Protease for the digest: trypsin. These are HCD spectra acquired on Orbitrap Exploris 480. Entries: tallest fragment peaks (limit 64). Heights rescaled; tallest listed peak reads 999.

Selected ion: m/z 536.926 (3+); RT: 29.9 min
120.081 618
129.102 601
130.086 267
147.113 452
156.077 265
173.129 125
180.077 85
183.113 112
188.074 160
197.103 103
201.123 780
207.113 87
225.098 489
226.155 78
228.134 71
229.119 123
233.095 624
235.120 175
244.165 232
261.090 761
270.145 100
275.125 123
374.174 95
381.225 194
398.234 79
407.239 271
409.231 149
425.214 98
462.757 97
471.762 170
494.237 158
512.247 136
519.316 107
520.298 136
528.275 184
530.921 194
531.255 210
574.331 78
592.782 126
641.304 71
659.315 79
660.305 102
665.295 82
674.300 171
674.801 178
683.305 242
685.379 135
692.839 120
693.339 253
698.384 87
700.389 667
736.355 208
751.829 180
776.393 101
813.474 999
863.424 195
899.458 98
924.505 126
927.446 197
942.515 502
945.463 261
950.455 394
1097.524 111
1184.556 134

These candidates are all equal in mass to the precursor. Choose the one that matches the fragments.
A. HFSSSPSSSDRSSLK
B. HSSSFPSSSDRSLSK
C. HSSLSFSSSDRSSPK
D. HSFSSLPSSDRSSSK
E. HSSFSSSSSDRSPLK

Final answer: C, HSSLSFSSSDRSSPK. Matched b and y fragment ions: 2 for A, 4 for B, 16 for C, 6 for D and 4 for E.

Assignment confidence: 99%
Explained peaks: 120.081 [immonium F], 129.102 [y1-H2O], 225.098 [b2], 147.113 [y1], 950.455 [y9], 130.086 [y1-NH3], 683.305 [b13²⁺], 244.165 [y2], 531.255 [prec-NH3³⁺], 736.355 [y14²⁺], 863.424 [y8], 530.921 [prec-H2O³⁺], 674.801 [b13-H2O²⁺ iso1], 674.300 [b13-H2O²⁺], 494.237 [b5-H2O], 512.247 [b5], 1184.556 [y11], 592.782 [y11²⁺], 692.839 [y13²⁺], 1097.524 [y10], 197.103 [a2], 776.393 [y7], 425.214 [b4], 659.315 [b6], 574.331 [y5], 226.155 [y2-H2O], 641.304 [b6-H2O]